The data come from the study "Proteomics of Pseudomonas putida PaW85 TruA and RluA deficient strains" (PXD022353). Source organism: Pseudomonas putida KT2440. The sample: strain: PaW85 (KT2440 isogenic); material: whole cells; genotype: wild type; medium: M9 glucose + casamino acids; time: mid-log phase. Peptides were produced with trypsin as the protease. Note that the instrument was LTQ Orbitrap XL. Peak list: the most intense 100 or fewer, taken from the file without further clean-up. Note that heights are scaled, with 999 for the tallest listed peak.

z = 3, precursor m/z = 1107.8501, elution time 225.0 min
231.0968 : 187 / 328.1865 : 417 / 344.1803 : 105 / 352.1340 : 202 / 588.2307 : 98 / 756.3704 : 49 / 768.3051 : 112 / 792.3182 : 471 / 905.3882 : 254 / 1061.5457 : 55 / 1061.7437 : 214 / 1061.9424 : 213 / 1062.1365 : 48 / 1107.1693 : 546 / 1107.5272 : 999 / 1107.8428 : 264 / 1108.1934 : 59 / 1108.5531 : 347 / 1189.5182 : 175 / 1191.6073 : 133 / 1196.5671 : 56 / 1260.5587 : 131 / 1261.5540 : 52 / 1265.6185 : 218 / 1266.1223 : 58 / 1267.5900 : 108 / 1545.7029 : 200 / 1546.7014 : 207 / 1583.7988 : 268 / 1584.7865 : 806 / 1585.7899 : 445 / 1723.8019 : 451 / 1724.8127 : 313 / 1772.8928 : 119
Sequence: ILLLNSHVEETDEDDPYAAYKIPDDLM[+15.9949]W - low, 60%
Peaks accounted for:
  792.3182 y6
  1723.8019 b15
  1724.8127 b15 13C
  1265.6185 b22 2+
  352.1340 y2
  1267.5900 y10
  588.2307 int. PDDLM[+15.9949]
  1266.1223 b22 2+ 13C
  1196.5671 y9